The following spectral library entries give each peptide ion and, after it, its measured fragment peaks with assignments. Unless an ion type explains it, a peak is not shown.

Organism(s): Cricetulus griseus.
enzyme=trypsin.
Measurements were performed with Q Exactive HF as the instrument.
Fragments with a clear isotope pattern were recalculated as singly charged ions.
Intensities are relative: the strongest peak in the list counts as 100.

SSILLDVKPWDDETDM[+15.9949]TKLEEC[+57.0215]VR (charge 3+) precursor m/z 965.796
[
- 175.12=10 "y(1)"
- 199.18=6 "int. IL-CO"
- 227.18=8 "int. IL"
- 270.14=47 "b(3)-H2O"
- 284.14=7 "int. PW"
- 288.15=31 "b(3)"
- 342.20=17 "int. LLD"
- 383.23=8 "b(4)-H2O"
- 399.17=9 "int. PWD"
- 401.24=19 "b(4)"
- 434.22=12 "y(3)"
- 514.19=9 "int. PWDD"
- 563.26=17 "y(4)"
- 629.35=7 "b(6)"
- 692.30=25 "y(5)"
- 805.39=40 "y(6)"
- 933.48=20 "y(7)"
- 1034.53=14 "y(8)"
- 1117.57=21 "y(9)-CH4SO"
- 1181.56=11 "y(9)"
- 1232.59=9 "y(10)-CH4SO"
- 1333.64=9 "y(11)-CH4SO"
- 1577.71=11 "y(13)-CH4SO"
- 1692.74=10 "y(14)-CH4SO"
- 1878.81=7 "y(15)-CH4SO"
- 1942.81=8 "y(15)"
- 1975.87=100 "y(16)-CH4SO"
- 2021.86=11 "y(16)-H2O"
- 2039.87=54 "y(16)"
- 2103.97=21 "y(17)-CH4SO"
- 2167.96=14 "y(17)"
- 2203.02=12 "y(18)-CH4SO"
]
ID confidence: 0.99